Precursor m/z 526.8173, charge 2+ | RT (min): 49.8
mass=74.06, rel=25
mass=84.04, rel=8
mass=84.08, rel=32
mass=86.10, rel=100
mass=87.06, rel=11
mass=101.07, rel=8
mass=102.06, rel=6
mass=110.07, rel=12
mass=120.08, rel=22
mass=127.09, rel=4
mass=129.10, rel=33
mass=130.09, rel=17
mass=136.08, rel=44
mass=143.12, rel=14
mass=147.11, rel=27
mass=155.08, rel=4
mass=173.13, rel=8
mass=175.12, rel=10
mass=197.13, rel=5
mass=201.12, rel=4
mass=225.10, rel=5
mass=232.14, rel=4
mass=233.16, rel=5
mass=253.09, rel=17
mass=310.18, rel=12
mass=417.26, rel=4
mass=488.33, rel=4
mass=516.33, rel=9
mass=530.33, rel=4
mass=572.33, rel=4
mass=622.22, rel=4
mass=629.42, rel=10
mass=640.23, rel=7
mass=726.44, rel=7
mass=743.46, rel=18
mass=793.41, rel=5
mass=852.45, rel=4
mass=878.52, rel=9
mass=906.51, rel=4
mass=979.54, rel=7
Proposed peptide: RFLVLNYK 99%
Modifications: none; Elemental formula: C51H81N13O11; Theoretical neutral mass: 1051.6179 Da; Mass error: +2.1 ppm; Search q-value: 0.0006; Source protein: Prostaglandin reductase 2 (PTGR2, Q8N8N7); Residues: 286-293; Taxon: Homo sapiens; Precursor neutral mass: 1051.620 Da; Termini: one end was not made by the enzyme; Order not shown by the fragments: R1-L3
Peak assignments:
147.11	y1+
310.18	y2+
417.26	b3+
516.33	b4+
629.42	b5+
743.46	b6+
906.51	b7+
129.10	y1-H2O+
130.09	y1-NH3+
726.44	b6-NH3+
488.33	a4+
878.52	a7+
84.08	Imm-K-NH3
86.10	Imm-L/I
87.06	Imm-N
120.08	Imm-F
136.08	Imm-Y

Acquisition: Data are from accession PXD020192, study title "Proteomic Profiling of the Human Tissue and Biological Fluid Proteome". The sample was taken from Homo sapiens. Sample details: material: medulla oblongata; clinical group: normal. Protease used: trypsin. Instrument used: Q Exactive HF. Fragmentation used: HCD.